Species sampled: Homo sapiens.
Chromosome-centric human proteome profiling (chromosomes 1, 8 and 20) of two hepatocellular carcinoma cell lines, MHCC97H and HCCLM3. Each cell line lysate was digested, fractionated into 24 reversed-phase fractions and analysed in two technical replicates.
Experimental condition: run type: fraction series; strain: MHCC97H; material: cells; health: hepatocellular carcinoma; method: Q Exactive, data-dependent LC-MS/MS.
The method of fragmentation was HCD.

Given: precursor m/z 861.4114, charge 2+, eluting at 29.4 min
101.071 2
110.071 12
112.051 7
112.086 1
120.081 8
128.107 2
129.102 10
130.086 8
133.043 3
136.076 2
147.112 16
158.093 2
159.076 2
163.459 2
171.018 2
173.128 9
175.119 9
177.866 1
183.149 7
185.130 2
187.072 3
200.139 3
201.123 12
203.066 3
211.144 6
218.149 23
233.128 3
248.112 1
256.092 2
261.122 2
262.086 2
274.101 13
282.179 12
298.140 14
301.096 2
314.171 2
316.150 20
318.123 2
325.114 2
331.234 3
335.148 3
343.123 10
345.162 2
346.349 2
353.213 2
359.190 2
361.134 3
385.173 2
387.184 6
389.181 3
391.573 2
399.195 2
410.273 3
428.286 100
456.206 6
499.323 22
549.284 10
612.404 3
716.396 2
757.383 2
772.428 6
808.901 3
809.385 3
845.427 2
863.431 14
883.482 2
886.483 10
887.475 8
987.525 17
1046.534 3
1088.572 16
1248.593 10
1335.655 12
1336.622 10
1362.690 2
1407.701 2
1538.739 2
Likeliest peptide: ISN(deam)ASC(cam)TTNC(cam)LAPLAK
Confidence: 99%
Chemical formula: C70H120N20O26S2
Theoretical neutral mass: 1720.8124 Da
Precursor error: -2.4 ppm
Matched intensity: 69%
Bonds covered: 14 of 15
Source protein: Glyceraldehyde-3-phosphate dehydrogenase (GAPDH, P04406)
Neutral mass: 1720.808 Da
Order taken from the database: I1-S2
Assigned peaks: 147.112: y(1), 218.149: y(2), 331.234: y(3), 428.286: y(4), 499.323: y(5), 612.404: y(6), 772.428: y(7), 886.483: y(8), 987.525: y(9), 1088.572: y(10), 1248.593: y(11), 201.123: b(2), 316.150: b(3), 387.184: b(4), 129.102: y(1)-18, 130.086: y(1)-17, 200.139: y(2)-18, 410.273: y(4)-18, 298.140: b(3)-18, 456.206: b(5)-18, 173.128: a(2), 359.190: a(4), 159.076: internal AS, 183.149: internal PL-28, 185.130: internal LA, 187.072: internal N(deam)A, 203.066: internal SN(deam), 211.144: internal PL, 256.092: internal SN(deam)A-18, 262.086: internal C(cam)T, 274.101: internal SN(deam)A, 282.179: internal LAP, 361.134: internal SN(deam)AS, 133.043: C(cam) immonium